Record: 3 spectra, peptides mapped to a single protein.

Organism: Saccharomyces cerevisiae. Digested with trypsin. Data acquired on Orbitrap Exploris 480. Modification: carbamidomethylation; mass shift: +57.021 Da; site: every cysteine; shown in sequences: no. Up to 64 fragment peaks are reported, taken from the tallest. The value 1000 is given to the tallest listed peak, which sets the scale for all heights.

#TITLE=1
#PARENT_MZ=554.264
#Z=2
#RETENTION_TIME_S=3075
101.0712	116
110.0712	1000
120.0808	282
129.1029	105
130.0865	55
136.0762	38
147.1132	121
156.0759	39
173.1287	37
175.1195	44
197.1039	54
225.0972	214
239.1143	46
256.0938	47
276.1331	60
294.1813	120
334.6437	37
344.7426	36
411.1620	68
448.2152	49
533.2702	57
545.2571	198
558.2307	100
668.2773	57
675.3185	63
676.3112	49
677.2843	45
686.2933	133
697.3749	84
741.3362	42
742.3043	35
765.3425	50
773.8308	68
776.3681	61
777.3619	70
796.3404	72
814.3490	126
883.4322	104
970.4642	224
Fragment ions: 101.0712 is imm Q, 110.0712 is imm H, 120.0808 is imm F, 129.1029 is y1-H2O, 130.0865 is y1-NH3, 147.1132 is y1, 197.1039 is a2, 225.0972 is b2, 276.1331 is int FQ, 294.1813 is y2, 334.6437 is b6-H2O 2+, 411.1620 is b4, 533.2702 is y4-NH3, 545.2571 is parent-H2O 2+, 558.2307 is b5, 668.2773 is b6-H2O, 686.2933 is b6, 796.3404 is b7-H2O, 814.3490 is b7, 883.4322 is y7, 970.4642 is y8
Peptide matches:
1. HSGEFQQFK (99%)

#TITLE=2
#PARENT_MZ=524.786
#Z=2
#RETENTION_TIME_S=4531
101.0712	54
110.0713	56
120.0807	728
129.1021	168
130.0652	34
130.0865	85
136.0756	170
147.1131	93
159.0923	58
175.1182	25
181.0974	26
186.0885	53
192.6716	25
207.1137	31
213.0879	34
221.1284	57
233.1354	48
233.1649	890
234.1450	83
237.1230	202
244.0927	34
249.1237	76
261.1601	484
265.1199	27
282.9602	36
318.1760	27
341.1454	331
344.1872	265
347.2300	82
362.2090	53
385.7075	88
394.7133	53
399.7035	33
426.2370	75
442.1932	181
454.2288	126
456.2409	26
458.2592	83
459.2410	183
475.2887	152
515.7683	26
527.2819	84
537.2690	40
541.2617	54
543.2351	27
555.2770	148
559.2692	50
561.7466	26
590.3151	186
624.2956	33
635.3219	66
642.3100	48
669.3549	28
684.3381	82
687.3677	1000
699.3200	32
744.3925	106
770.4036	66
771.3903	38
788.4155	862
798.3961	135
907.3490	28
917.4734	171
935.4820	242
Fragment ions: 101.0712 is imm Q, 120.0807 is imm F, 129.1021 is y1-H2O, 130.0865 is y1-NH3, 147.1131 is y1, 213.0879 is int PD, 221.1284 is int FT-CO, 233.1649 is a2, 234.1450 is y2, 244.0927 is int DQ, 249.1237 is int FT, 261.1601 is b2, 341.1454 is int PDQ, 344.1872 is y6 2+, 347.2300 is y3, 362.2090 is b3, 385.7075 is y7-H2O 2+, 394.7133 is y7 2+, 442.1932 is int TPDQ, 454.2288 is int PDQI, 458.2592 is y4-NH3, 459.2410 is y8-H2O 2+, 475.2887 is y4, 541.2617 is int PDQIS, 590.3151 is y5, 669.3549 is y6-H2O, 684.3381 is b6-H2O, 687.3677 is y6, 770.4036 is y7-H2O, 771.3903 is y7-NH3, 788.4155 is y7, 917.4734 is y8-H2O, 935.4820 is y8
Peptide matches:
1. IFTPDQISK (99%)

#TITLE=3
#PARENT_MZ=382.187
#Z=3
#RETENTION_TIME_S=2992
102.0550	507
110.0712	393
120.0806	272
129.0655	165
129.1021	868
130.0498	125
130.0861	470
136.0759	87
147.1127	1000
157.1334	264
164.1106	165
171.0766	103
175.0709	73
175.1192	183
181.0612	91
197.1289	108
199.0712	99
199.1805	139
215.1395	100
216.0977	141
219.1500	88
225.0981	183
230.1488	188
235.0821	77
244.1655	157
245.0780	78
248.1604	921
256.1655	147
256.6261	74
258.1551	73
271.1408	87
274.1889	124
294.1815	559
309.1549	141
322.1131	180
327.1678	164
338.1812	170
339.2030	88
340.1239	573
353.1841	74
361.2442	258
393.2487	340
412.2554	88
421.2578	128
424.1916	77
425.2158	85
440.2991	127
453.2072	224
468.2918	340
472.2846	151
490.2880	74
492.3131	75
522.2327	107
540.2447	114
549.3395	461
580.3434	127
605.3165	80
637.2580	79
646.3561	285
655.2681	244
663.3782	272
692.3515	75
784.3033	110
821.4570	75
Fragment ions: 102.0550 is imm E, 110.0712 is imm H, 129.1021 is y1-H2O, 130.0861 is y1-NH3, 147.1127 is y1, 175.0709 is a2, 230.1488 is y2-H2O, 248.1604 is y2, 322.1131 is b3-H2O, 338.1812 is int SHI, 340.1239 is b3, 361.2442 is y3, 425.2158 is a4, 453.2072 is b4, 472.2846 is y4-H2O, 490.2880 is y4, 522.2327 is b5-H2O, 540.2447 is b5, 605.3165 is y5, 637.2580 is b6-H2O, 655.2681 is b6, 692.3515 is y6, 784.3033 is b7
Peptide matches:
1. DSHISDEITK (99%)

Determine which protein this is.
Acyl-coenzyme A oxidase (POX1, P13711).

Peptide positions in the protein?
DSHISDEITK (606-615), HSGEFQQFK (633-641), IFTPDQISK (642-650).

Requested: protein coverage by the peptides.
Coverage by residue: 28 of 748 (4%).